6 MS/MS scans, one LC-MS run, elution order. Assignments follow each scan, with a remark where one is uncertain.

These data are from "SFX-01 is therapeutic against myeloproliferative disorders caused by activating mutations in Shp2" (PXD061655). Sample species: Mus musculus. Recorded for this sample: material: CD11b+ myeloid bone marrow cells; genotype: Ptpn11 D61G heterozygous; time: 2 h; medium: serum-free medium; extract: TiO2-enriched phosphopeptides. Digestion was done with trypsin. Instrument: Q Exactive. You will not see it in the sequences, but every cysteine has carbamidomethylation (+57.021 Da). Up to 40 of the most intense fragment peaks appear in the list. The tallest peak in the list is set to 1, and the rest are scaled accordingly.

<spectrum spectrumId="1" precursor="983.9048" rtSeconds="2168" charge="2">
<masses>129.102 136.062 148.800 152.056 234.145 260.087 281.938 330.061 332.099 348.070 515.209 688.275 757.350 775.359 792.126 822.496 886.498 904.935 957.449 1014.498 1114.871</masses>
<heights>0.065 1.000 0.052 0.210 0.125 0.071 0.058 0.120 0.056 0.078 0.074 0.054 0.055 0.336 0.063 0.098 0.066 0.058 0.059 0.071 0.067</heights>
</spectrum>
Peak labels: y2 = 234.145, y8 = 775.359, b3 = 260.087, b6 = 515.209, y1-H2O = 129.102, y8-H2O = 757.350, y10-H3PO4 = 957.449, y11-H3PO4 = 1014.498
Ranked matches:
1) SGDPSAGPDAGLS[Phospho]PGSQGDSK (0.90)
Chemical formula: C75H120N23O37P; Share of listed intensity explained: 30%; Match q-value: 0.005; Protein match: Unconventional myosin-IXb (Myo9b, Q9QY06); Location: 1359-1379; Precursor neutral mass: 1965.795 Da; Stretches of unproven order: S1-D3, P4-A6, G7-S13, P14-D19, S20-K21

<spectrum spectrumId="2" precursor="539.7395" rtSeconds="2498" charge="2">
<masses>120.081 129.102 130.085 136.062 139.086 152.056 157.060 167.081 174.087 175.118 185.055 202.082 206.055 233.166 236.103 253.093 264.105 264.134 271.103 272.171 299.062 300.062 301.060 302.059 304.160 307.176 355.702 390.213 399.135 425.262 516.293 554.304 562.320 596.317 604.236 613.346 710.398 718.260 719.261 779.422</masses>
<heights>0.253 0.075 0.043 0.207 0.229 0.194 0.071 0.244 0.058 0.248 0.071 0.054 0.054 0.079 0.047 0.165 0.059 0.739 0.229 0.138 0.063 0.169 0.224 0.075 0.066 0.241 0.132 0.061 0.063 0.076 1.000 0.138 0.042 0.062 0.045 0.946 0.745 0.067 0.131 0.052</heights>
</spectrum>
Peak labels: y1 = 175.118, y2 = 272.171, y4 = 516.293, y5 = 613.346, y5²⁺ = 307.176, y6 = 710.398, y6²⁺ = 355.702, b2 = 202.082, y5-NH3 = 596.317, y7-H3PO4 = 779.422, y7-H3PO4²⁺ = 390.213, b2-NH3 = 185.055, b3-H3PO4 = 271.103, a2 = 174.087, imm(F) = 120.081
Ranked matches:
1) NSS[Phospho]PPPFPR (0.99)
Chemical formula: C45H68N13O16P; Share of listed intensity explained: 56%; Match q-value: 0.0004; Protein match: Coiled-coil domain-containing protein 125 (Ccdc125, Q5U465); Location: 54-62; Precursor neutral mass: 1077.464 Da; Stretches of unproven order: N1-S2, P6-F7

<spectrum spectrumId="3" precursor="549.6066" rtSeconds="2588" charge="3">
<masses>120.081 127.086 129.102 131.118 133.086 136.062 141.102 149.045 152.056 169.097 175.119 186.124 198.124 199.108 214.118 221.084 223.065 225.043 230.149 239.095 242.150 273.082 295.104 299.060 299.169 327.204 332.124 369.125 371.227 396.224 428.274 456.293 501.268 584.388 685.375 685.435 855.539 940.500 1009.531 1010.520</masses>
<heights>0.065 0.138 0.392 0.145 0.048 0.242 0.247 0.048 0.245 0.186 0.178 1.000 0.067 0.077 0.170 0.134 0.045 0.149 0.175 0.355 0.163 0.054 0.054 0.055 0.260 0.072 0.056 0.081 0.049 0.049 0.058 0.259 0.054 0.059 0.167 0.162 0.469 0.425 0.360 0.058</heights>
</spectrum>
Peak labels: y1 = 175.119, y5 = 685.375, y8 = 940.500, b2 = 214.118, y9-H3PO4 = 1009.531, a2 = 186.124, int(PTK) = 327.204, int(APIN) = 396.224
Ranked matches:
1) NVPTKS[Phospho]PSAPINWR (0.80)
2) NVPT[Phospho]KSPSAPINWR (0.05)
Protein match: Mitogen-activated protein kinase kinase kinase 3 (Map3k3, Q61084); Location: 350-363; Precursor neutral mass: 1645.798 Da

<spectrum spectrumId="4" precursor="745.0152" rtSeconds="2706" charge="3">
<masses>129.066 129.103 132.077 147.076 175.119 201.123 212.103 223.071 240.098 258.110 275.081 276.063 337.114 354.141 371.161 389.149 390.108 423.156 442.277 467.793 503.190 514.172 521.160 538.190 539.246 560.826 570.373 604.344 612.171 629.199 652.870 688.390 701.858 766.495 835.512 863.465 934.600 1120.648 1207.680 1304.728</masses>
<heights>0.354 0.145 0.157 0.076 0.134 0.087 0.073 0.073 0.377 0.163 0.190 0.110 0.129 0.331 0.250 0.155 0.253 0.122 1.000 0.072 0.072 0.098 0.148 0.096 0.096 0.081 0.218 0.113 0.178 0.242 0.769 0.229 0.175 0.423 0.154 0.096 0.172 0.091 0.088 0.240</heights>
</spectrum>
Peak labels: y1 = 175.119, y4 = 442.277, y5 = 570.373, y7 = 766.495, y13²⁺ = 701.858, b2 = 258.110, y8-H3PO4 = 835.512, y9-H3PO4²⁺ = 467.793, y11-H3PO4 = 1120.648, y11-H3PO4²⁺ = 560.826, y12-H3PO4 = 1207.680, y12-H3PO4²⁺ = 604.344, y13-H3PO4 = 1304.728, y13-H3PO4²⁺ = 652.870, y14-H3PO4²⁺ = 688.390, b2-H2O = 240.098, b3-H2O = 354.141, b4-H2O = 514.172, b5-H2O = 629.199, int(NC) = 275.081, int(CD) = 276.063, int(CDL) = 389.149, int(NCD) = 390.108, int(NCDL) = 503.190
Ranked matches:
1) EQNCDLAPSGEVS[Phospho]PVKPLGR (0.99)
Chemical formula: C90H150N27O35PS; Share of listed intensity explained: 72%; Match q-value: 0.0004; Protein match: Microprocessor complex subunit DGCR8 (Dgcr8, Q9EQM6); Location: 365-384; Precursor neutral mass: 2232.024 Da; Stretches of unproven order: E1-Q2, N3-A7, P8-S13, P14-V15, P17-G19

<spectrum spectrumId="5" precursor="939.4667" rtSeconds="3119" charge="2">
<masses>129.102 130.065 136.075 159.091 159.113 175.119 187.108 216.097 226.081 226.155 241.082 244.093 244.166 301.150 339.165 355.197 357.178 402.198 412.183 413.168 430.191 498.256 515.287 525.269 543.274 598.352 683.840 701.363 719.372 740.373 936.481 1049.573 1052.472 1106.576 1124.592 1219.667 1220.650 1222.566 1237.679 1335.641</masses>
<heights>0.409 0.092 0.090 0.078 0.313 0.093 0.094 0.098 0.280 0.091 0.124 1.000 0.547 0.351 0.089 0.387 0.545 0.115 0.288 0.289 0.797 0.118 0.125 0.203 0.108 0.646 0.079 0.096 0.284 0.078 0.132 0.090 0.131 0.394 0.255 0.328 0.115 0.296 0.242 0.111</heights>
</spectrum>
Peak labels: y2 = 244.166, y5 = 598.352, y9 = 1052.472, y11 = 1222.566, y12 = 1335.641, b2 = 187.108, b3 = 301.150, b4 = 430.191, b5 = 543.274, y1-H2O = 129.102, y2-H2O = 226.155, y3-H2O = 355.197, y11-H3PO4 = 1124.592, y12-H3PO4 = 1237.679, b4-H2O = 412.183, b4-NH3 = 413.168, b5-H2O = 525.269, a2 = 159.113, a4 = 402.198, int(NE-CO) = 216.097, int(NE-H2O) = 226.081, int(NE) = 244.093, int(NEI-H2O) = 339.165, int(NEI) = 357.178
Ranked matches:
1) SVNEILGLAESS[Phospho]PKEPK (0.80)
2) SVNEILGLAES[Phospho]SPKEPK (0.20)
Protein match: Caspase activity and apoptosis inhibitor 1 (Caap1, Q8VDY9); Location: 296-312; Precursor neutral mass: 1876.919 Da

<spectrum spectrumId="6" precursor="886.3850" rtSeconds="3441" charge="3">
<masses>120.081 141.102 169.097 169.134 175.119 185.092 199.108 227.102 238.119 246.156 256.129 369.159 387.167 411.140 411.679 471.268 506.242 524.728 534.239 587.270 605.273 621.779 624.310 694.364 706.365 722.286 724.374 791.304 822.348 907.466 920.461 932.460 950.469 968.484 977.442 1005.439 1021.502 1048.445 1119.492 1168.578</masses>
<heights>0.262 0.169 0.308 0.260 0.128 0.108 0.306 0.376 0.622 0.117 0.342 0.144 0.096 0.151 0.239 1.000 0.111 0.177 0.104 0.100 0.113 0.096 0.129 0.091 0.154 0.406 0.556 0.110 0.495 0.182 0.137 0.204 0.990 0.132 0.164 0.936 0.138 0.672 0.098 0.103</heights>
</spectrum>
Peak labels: y1 = 175.119, y2 = 246.156, y5 = 471.268, y8 = 822.348, y8²⁺ = 411.679, y10 = 1048.445, y10²⁺ = 524.728, y11 = 1119.492, b3 = 411.140, b6 = 722.286, b9 = 1005.439, b11²⁺ = 587.270, y8-H3PO4 = 724.374, y10-H3PO4 = 950.469, y11-H3PO4 = 1021.502, y12-H3PO4 = 1168.578, b6-H3PO4 = 624.310, b7-H2O = 791.304, b9-H3PO4 = 907.466, b12-H2O²⁺ = 621.779, a9 = 977.442, int(PA-CO) = 141.102, int(PA) = 169.097, int(SP) = 185.092, int(PE-CO) = 199.108, int(PE) = 227.102, int(PAS-H2O) = 238.119, int(PAS) = 256.129, int(PASM) = 387.167, int(PASMF) = 534.239, int(PASMFA) = 605.273, imm(F) = 120.081
Ranked matches:
1) SRS[Phospho]PVDSPVPASMFAPEPSS[Phospho]PGAAR (0.70)
2) SRS[Phospho]PVDSPVPASMFAPEPS[Phospho]SPGAAR (0.10)
3) S[Phospho]RSPVDSPVPASMFAPEPSS[Phospho]PGAAR (0.10)
Protein match: GTP-binding protein 1 (Gtpbp1, O08582); Location: 6-30; Precursor neutral mass: 2656.133 Da